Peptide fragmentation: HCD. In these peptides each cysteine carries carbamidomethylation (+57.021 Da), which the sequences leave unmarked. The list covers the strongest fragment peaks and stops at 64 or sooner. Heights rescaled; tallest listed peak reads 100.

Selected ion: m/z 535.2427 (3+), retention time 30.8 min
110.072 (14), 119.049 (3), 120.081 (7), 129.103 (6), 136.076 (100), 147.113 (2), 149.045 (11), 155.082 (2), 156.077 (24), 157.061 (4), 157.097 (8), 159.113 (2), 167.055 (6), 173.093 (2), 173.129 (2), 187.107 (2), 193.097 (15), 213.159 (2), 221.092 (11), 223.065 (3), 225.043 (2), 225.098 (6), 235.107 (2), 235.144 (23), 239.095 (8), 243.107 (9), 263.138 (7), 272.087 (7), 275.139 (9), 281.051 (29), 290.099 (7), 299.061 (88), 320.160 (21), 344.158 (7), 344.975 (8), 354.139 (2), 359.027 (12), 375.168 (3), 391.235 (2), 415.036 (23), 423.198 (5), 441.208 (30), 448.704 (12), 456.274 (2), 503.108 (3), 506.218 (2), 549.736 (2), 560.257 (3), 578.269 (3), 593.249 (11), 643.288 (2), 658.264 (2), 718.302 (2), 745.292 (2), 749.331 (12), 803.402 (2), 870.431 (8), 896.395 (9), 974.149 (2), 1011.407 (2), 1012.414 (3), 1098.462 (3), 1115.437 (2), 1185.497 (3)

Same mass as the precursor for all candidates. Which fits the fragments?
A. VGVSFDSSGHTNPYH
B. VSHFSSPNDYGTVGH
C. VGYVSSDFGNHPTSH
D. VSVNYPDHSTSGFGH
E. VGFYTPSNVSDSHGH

The answer is C. b and y ions matched: 3 for A, 2 for B, 16 for C, 2 for D and 2 for E.

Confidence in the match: firm
Peaks accounted for: H immonium 110.072, F immonium 120.081, a_2+ 129.103, Y immonium 136.076, y_1+ 156.077, b_2+ 157.097, internal VS-CO 159.113, internal VS 187.107, internal GY-CO 193.097, internal GY 221.092, y_2-H2O+ 225.098, internal YV-CO 235.144, y_2+ 243.107, internal YV 263.138, internal SSD-H2O 272.087, internal SSD 290.099, b_3+ 320.160, y_3+ 344.158, y_7++ 375.168, y_4-H2O+ 423.198, y_4+ 441.208, y_8++ 448.704, y_9++ 506.218, y_10++ 549.736, y_5-H2O+ 560.257, y_5+ 578.269, y_11++ 593.249, y_7+ 749.331, y_8+ 896.395, y_10+ 1098.462, y_11+ 1185.497